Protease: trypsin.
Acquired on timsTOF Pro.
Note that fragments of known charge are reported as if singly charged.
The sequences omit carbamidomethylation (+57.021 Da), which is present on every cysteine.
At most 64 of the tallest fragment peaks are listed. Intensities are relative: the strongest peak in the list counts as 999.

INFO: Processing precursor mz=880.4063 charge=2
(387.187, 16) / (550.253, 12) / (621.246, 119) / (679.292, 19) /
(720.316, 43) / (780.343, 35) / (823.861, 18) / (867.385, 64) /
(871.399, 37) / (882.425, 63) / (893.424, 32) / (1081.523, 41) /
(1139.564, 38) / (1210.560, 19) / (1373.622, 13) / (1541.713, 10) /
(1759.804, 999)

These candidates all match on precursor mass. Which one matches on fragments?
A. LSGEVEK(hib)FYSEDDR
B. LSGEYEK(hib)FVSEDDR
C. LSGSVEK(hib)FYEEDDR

B - LSGEYEK(hib)FVSEDDR. b and y ions that find a matching peak: 6 for A, 13 for B and 2 for C.

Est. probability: 90%
Annotation:
y5: 621.246
y6: 720.316
y7: 867.385
y8: 1081.523
y9: 1210.560
y10: 1373.622
y12^2: 780.343
y13^2: 823.861
b4: 387.187
b5: 550.253
b6: 679.292
b7: 893.424
b9: 1139.564
parent-H2O^2: 871.399
parent: 1759.804